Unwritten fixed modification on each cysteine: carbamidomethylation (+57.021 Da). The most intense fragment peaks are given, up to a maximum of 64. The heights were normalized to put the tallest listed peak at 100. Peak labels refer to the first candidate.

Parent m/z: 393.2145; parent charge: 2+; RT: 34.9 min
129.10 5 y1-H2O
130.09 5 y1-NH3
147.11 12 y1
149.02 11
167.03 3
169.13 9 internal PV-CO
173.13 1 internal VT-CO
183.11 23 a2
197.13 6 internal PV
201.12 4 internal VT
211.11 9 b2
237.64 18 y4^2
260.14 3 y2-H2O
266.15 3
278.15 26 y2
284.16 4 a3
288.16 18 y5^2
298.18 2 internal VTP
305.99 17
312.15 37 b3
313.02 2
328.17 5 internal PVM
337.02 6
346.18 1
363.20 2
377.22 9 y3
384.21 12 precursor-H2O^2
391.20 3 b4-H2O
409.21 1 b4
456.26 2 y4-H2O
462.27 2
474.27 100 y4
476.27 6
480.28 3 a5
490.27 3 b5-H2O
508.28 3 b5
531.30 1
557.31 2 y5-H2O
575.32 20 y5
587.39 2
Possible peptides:
#1 (-17.03)-QVTPVMK 99%
Formula: C35H60N8O10S; Theoretical neutral mass: 784.4153 Da; Bonds covered: 5 of 6; Organism: Homo sapiens; Order not fixed by the main ion series: Q1-V2

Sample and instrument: Source organism: Homo sapiens. Fragmentation method: HCD.